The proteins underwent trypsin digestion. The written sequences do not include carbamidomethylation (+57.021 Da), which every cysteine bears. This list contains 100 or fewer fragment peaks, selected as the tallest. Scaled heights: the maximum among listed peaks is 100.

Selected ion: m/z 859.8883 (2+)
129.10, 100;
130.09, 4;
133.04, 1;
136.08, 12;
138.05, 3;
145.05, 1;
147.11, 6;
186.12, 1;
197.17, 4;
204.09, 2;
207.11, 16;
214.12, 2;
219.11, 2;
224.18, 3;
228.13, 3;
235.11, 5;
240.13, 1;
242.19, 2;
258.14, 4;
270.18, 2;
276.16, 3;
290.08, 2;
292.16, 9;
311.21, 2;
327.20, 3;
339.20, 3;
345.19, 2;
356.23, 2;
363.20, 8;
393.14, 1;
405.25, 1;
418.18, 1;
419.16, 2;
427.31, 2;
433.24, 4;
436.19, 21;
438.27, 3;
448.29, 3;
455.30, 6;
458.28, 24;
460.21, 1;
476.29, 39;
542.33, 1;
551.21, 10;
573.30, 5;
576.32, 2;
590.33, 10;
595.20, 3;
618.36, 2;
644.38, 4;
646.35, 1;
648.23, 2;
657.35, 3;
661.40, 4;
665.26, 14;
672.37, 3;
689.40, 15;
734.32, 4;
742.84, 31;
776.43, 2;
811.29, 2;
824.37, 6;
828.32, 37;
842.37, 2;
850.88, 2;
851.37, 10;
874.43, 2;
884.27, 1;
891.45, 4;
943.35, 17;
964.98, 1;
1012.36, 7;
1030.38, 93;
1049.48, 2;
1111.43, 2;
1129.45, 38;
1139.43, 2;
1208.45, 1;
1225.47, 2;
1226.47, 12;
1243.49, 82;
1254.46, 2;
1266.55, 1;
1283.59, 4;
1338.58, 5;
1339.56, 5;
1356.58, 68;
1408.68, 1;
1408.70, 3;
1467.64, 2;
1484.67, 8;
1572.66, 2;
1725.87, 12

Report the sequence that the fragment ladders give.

The precursor is at m/z 859.8883, its charge is 2+, and its neutral mass is 1717.762 Da.

y series read C-terminus first; origin at water plus a proton (19.018):
y1 147.11: +128.09 = K
y2 276.16: +129.05 = E
y3 436.19: +160.03 = C(+57.02)
y4 551.21: +115.02 = D
y5 665.26: +114.05 = N
y6 828.32: +163.06 = Y
y7 943.35: +115.03 = D
y8 1030.38: +87.03 = S
y9 1129.45: +99.07 = V
y10 1243.49: +114.04 = N
y11 1356.58: +113.09 = L/I
y12 1484.67: +128.09 = K
MH+ exceeds the last y ion by 234.10, corresponding to a gap that may be A + Y, or F + S, or H + P (this step gives no order)

b-ion ladder, read starting at the N-terminus, from a single proton (1.007):
b2 235.11: +234.10 = a gap that may be A + Y, or F + S, or H + P (this step gives no order)
b3 363.20: +128.09 = K
b4 476.29: +113.09 = L/I
b5 590.33: +114.04 = N
b6 689.40: +99.07 = V
b7 776.43: +87.03 = S
b8 891.45: +115.02 = D
b? 1283.59: +392.14 = an unresolved gap
b? 1572.66: +289.07 = a gap that may be C(+57.02) + E (this step gives no order)
The gap from the last b ion to the whole peptide (MH+, less water) is 128.10, which corresponds to K

Putting the steps together: {234.10}KLNVSDYNDCEK. This is not a full sequence. L = Leu or Ile.

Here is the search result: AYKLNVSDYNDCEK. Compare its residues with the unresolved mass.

AY weighs 234.100, for the gap of 234.10.
Calculated mass 1717.762 Da; observed 1717.762 Da.

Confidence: very strong, 99%
Assigned peaks:
- y1+, 147.11
- y2+, 276.16
- y3+, 436.19
- y4+, 551.21
- y5+, 665.26
- y6+, 828.32
- y7+, 943.35
- y8+, 1030.38
- y9+, 1129.45
- y10+, 1243.49
- y11+, 1356.58
- y12+, 1484.67
- y12++, 742.84
- y13++, 824.37
- b2+, 235.11
- b3+, 363.20
- b4+, 476.29
- b5+, 590.33
- b6+, 689.40
- b7+, 776.43
- b8+, 891.45
- b11+, 1283.59
- b13+, 1572.66
- y1-H2O+, 129.10
- y1-NH3+, 130.09
- y2-H2O+, 258.14
- y3-H2O+, 418.18
- y3-NH3+, 419.16
- y5-NH3+, 648.23
- y6-NH3+, 811.29
- y8-H2O+, 1012.36
- y9-H2O+, 1111.43
- y10-H2O+, 1225.47
- y10-NH3+, 1226.47
- y11-NH3+, 1339.56
- y12-NH3+, 1467.64
- y12-NH3++, 734.32
- b3-H2O+, 345.19
- b4-H2O+, 458.28
- b5-NH3+, 573.30
- b6-NH3+, 672.37
- b8-NH3+, 874.43
- b11-NH3+, 1266.55
- a2+, 207.11
- a4+, 448.29
- a6+, 661.40
- parent-H2O++, 850.88
- parent-NH3++, 851.37
- internal-NV-CO, 186.12
- internal-NV, 214.12
- internal-LN, 228.13
- internal-KL, 242.19
- internal-CE, 290.08
- internal-YK, 292.16
- internal-LNV, 327.20
- internal-KLN, 356.23
- internal-DYN, 393.14
- internal-YKL, 405.25
- internal-KLNV, 455.30
- imm(C(cam)), 133.04
- imm(Y), 136.08